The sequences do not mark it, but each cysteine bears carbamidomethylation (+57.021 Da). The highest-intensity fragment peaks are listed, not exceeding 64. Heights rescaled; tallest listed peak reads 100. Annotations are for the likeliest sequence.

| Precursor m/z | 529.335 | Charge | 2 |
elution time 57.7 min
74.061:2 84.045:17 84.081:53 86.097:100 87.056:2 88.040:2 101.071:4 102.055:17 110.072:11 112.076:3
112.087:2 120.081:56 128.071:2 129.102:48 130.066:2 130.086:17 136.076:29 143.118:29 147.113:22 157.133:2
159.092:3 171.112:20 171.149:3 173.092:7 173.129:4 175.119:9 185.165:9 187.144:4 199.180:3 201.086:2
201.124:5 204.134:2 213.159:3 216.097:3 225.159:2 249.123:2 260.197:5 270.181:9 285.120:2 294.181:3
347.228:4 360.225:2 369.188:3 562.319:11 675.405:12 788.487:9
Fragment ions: y1+ +K = 147.11; y2+ +L = 260.20; y3+ +S = 347.23; y5+ +SQ = 562.32; y6+ +L = 675.41; y7+ +L = 788.49; b2+ +GL = 171.11; b3+ +V = 270.18; y1-H2O+ = 129.10; y1-NH3+ = 130.09; a2+ = 143.12; int LS-CO = 173.13; int LV-CO = 185.17; int LS = 201.12; int LV = 213.16; int SQ = 216.10; Q-NH3 immonium = 84.05; K-NH3 immonium = 84.08; L/I immonium = 86.10; Q immonium = 101.07
Best hit: GLVLLSQSLK
Match confidence: confident
Mods: none | Calculated mass: 1056.6543 Da | Intensity explained: 69% | Backbone bonds with an ion: 7 of 9

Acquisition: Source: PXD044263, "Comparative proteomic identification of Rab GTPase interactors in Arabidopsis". The sample material stems from Arabidopsis thaliana. Conditions of this sample: strain: Col-0; material: roots; treatment: naphthyl acetic acid; dose: 5 µM; time: 3 days after treatment (17 days growth); medium: 0.3x Murashige and Skoog, 1% sucrose, liquid; extract: anti-GFP co-immunoprecipitation of crosslinked microsomes. Protease: trypsin. Instrument = Q Exactive.